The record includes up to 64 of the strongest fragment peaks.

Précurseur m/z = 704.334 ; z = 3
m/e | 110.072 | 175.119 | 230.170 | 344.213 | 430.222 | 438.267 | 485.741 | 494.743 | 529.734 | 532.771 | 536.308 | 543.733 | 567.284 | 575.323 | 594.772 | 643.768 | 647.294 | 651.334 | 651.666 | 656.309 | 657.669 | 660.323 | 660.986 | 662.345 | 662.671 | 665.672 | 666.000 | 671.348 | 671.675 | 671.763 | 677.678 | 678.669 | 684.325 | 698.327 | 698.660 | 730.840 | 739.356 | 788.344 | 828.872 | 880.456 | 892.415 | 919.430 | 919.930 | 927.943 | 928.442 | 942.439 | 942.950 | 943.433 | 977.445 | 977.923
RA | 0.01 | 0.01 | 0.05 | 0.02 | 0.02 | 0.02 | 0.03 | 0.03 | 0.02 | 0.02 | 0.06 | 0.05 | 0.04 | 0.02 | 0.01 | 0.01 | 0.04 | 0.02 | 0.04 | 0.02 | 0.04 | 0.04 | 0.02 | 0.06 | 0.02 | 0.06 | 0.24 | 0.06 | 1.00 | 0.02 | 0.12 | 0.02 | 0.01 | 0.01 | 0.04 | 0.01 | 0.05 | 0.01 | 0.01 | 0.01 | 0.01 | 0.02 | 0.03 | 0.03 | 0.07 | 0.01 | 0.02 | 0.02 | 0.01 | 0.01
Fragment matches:
536.31,y2 +C(+57.02)K(+229.16)
651.33,y3 +D
532.77,y6²⁺ +QRE
344.21,b1 +(+229.16)-N
880.46,b5
730.84,b9²⁺
788.34,b10²⁺ +D
567.28,y7-H3PO4²⁺
739.36,b10-H3PO4²⁺
671.68,precursor-H3PO4³⁺
698.33,precursor-H2O³⁺
698.66,precursor-NH3³⁺
110.07,immonium H
230.17,whole tag
Peptide matches:
1. (+229.16)-NHNRES(+79.97)QREDC(+57.02)K(+229.16) [90%]
PTMs: a TMT 6/10/11-plex tag on the N-terminus, phosphorylation on S6, carbamidomethylation on C11 and a TMT 6/10/11-plex tag on K12; Chemical formula: C75[13C]8H138N27[15N]2O31PS; Theoretical neutral mass: 2109.9781 Da; Matched intensity: 51%; Bonds covered: 5 of 11; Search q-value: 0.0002; Protein match: Monocarboxylate transporter 12 (Slc16a12, Q8BGC3); Protein positions: 209-220; Precursor neutral mass: 2109.980 Da; Residues the ladder does not order: H2-E5, Q7-E9, C11-K12

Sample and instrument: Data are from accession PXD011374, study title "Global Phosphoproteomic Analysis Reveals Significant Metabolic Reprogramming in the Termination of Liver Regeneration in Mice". Organism: Mus musculus. The protease here was trypsin. The instrument in this experiment was Q Exactive Plus; ions were fragmented by HCD.